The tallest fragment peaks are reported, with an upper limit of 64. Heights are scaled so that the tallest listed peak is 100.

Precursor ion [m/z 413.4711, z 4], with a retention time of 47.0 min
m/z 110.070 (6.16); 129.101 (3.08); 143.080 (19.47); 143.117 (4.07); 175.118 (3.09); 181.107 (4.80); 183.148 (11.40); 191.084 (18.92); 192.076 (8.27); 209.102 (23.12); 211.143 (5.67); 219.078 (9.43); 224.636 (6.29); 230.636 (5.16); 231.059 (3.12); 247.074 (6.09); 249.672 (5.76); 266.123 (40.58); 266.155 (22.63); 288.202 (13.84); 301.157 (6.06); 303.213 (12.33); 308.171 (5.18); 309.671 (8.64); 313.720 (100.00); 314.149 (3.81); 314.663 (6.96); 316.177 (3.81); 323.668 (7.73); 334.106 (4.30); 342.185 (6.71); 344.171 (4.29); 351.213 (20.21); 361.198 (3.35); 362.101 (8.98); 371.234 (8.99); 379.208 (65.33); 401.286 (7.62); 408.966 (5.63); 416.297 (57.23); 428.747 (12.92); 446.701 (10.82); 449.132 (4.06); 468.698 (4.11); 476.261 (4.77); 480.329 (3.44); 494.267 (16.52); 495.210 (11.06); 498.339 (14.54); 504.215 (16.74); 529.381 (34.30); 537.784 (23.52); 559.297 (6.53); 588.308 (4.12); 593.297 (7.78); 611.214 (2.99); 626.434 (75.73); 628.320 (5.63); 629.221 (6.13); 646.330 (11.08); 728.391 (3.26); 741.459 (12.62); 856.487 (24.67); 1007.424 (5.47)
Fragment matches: 303.21 = y2, 416.30 = y3, 529.38 = y4, 626.43 = y5, 313.72 = y5++, 741.46 = y6, 371.23 = y6++, 856.49 = y7, 428.75 = y7++, 494.27 = y8++, 537.78 = y9++, 588.31 = y10++, 209.10 = b2, 266.12 = b3, 379.21 = b4, 476.26 = b5, 129.10 = y1-H2O, 628.32 = y11-NH3++, 361.20 = b4-H2O, 559.30 = b6-H2O, 646.33 = b7-H2O, 323.67 = b7-H2O++, 446.70 = b9-H2O++, 1007.42 = b10-H2O, 504.22 = b10-H2O++, 181.11 = a2, 351.21 = a4, 408.97 = parent-H2O++++, 183.15 = int LP-CO, 191.08 = int SM-CO, 211.14 = int LP, 219.08 = int SM, 231.06 = int DD, 247.07 = int MD, 308.17 = int HGL, 334.11 = int SMD, 362.10 = int MDD, 449.13 = int SMDD, 480.33 = int PLIR, 110.07 = imm(H)
Interpretation: AHGLPTSMDDPLIRK [99%]
Mods: none
Precursor error: -0.4 ppm
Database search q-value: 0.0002
Observed mass: 1649.855 Da
Residues the ladder does not order: A1-H2, R14-K15

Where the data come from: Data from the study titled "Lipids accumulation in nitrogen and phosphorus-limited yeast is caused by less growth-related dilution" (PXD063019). Species listed for the study: Yarrowia lipolytica and Rhodotorula toruloides. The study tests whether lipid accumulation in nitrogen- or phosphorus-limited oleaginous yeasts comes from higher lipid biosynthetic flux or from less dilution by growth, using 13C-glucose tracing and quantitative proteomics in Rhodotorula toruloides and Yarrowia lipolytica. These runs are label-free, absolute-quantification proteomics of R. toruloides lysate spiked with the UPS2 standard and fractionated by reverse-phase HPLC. Experimental condition: strain: IFO0880; material: cells; method: label-free data-dependent acquisition, Orbitrap Fusion Lumos. The peptides come from proteins digested with trypsin. The technique used to fragment the peptides was HCD.